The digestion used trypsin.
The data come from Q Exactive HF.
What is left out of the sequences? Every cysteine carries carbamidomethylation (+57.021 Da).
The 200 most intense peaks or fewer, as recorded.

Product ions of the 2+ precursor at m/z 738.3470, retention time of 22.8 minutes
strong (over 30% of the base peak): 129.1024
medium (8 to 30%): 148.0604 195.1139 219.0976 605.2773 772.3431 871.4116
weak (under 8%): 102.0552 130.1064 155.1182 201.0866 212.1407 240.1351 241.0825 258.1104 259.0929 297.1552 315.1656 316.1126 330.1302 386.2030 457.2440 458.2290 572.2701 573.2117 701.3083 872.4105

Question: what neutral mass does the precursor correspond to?
First m/z − 1.00728, then × 2: 1474.679 Da.

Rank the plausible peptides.
KADAADEAVKEEAE
Probability: 99%

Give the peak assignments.
b9+ 871.4116
y1+ 148.0604
y5+ 605.2773
b8+ 772.3431
y2+ 219.0976
y3-H2O+ 330.1302
b9+ isotope 872.4105
internal-ADE 316.1126
b4+ 386.2030
y2-H2O+ 201.0866
b5+ 457.2440
internal-ADA 258.1104
b3+ 315.1656
immonium E 102.0552
b6+ 572.2701
internal-EE 259.0929
internal-EE-H2O 241.0825
b3-H2O+ 297.1552
b7+ 701.3083